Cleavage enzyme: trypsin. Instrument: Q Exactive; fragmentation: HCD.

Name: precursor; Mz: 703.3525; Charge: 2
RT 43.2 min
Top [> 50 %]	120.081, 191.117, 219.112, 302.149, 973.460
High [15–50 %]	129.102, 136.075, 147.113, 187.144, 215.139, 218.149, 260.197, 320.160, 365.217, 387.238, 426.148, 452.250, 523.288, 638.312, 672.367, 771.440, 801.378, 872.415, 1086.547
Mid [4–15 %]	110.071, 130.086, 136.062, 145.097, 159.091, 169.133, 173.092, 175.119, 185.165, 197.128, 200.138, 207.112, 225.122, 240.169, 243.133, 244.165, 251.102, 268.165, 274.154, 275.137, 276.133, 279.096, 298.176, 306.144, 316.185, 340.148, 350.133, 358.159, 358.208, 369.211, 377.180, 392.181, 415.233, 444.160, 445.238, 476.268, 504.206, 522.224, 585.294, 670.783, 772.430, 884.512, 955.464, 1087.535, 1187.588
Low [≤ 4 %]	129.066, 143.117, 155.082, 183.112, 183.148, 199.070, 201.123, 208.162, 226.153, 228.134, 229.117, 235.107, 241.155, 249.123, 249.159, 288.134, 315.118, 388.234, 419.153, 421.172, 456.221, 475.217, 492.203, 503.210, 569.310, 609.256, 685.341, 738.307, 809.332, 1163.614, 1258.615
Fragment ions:
- imm F, 120.081
- y1-H2O, 129.102
- y1-NH3, 130.086
- imm Y, 136.075
- int. AT-CO, 145.097
- y1, 147.113
- int. AT-H2O, 155.082
- int. AT, 173.092
- int. TL-CO, 187.144
- a2, 191.117
- int. TL-H2O, 197.128
- y2-H2O, 200.138
- y2-NH3, 201.123
- int. AY-CO, 207.112
- int. TL, 215.139
- y2, 218.149
- b2, 219.112
- int. AY, 235.107
- int. YD-CO, 251.102
- int. YD, 279.096
- int. ASF-H2O, 288.134
- int. TLT-H2O, 298.176
- b3-H2O, 302.149
- int. ASF, 306.144
- int. TLT, 316.185
- b3, 320.160
- int. AYD, 350.133
- y3, 365.217
- int. ASFA, 377.180
- y7-H2O++, 392.181
- b4-H2O, 415.233
- int. AYDA, 421.172
- y4, 452.250
- y5, 523.288
- y11-H2O++, 585.294
- y6, 638.312
- y7, 801.378
- y8, 872.415
- y9, 973.460
- y10, 1086.547
- y11, 1187.588
Matches:
#1 FATLTAYDASFAK, probability 99%
Molecular formula: C66H96N14O20; Theoretical neutral mass: 1404.6925 Da; Error: -1.5 ppm; Intensity explained: 71%